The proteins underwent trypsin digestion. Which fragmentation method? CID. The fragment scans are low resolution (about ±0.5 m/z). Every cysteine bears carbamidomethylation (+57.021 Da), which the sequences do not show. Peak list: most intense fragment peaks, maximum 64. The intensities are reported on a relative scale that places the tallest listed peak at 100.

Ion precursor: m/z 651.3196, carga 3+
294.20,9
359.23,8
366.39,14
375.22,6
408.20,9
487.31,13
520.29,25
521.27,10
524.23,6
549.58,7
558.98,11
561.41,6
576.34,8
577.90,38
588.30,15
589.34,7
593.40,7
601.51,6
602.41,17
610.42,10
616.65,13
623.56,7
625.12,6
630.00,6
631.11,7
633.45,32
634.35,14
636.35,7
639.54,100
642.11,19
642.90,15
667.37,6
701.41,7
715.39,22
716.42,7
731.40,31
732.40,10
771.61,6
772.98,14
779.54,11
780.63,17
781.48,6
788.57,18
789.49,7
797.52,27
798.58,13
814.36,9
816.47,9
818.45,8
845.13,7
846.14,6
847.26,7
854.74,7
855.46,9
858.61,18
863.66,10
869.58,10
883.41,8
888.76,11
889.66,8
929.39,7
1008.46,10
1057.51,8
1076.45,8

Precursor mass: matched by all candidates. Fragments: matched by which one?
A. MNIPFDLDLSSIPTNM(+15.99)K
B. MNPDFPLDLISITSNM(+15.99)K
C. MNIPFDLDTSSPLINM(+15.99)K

Answer: C (MNIPFDLDTSSPLINM(+15.99)K). Count of matched b and y ions: 5 for A, 2 for B and 10 for C.

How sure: 99%
Annotated peaks: 294.20 (y_2); 408.20 (y_3); 731.40 (y_6); 366.39 (y_6++); 818.45 (y_7); 561.41 (y_10++); 797.52 (y_14++); 359.23 (b_3); 524.23 (b_9++); 772.98 (b_14++); 788.57 (y_14-H2O++); 814.36 (b_7-NH3); 929.39 (b_8-NH3); 558.98 (b_10-H2O++); 602.41 (b_11-H2O++); 732.40 (y_6 iso1)